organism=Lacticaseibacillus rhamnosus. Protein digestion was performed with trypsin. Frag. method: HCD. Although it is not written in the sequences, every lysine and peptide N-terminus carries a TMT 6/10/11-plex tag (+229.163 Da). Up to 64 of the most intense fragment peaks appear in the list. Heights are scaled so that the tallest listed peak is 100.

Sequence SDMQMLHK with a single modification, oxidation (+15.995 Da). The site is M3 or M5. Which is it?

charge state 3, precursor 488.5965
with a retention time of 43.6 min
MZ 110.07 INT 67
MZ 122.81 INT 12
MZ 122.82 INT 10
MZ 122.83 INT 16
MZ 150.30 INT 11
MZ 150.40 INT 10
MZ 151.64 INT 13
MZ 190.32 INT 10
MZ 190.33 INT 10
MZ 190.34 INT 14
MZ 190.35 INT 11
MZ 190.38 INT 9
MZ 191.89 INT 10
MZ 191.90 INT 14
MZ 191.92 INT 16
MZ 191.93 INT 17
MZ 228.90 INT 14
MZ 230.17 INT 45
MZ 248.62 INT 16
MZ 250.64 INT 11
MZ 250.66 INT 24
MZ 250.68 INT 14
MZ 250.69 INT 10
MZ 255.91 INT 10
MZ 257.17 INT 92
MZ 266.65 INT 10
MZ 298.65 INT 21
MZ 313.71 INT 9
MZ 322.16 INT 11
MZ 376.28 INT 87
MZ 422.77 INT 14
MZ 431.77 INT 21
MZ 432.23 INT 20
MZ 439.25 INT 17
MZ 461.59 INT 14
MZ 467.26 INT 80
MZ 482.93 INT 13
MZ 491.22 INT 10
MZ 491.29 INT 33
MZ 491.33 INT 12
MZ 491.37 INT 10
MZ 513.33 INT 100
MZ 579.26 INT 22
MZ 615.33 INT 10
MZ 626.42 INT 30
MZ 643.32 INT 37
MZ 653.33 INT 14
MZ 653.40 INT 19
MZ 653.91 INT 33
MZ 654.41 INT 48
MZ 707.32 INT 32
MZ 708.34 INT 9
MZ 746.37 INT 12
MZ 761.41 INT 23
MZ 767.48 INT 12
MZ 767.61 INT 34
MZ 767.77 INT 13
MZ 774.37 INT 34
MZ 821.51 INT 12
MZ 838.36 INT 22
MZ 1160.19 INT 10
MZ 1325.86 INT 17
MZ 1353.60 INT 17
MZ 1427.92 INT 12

Localized to M3: SDM[Oxidation]QMLHK. b3 at 579.26 and b4 at 707.32 will fit M3 but will not fit M5.

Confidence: high
Fragment annotation:
110.07,immonium H
230.17,cleaved tag
257.17,y2 2+
313.71,y3 2+
376.28,y1
432.23,b2
467.26,p-CH4SO 3+
482.93,p-NH3 3+
513.33,y2
579.26,b3
626.42,y3
643.32,b4-CH4SO
707.32,b4
774.37,b5-CH4SO
838.36,b5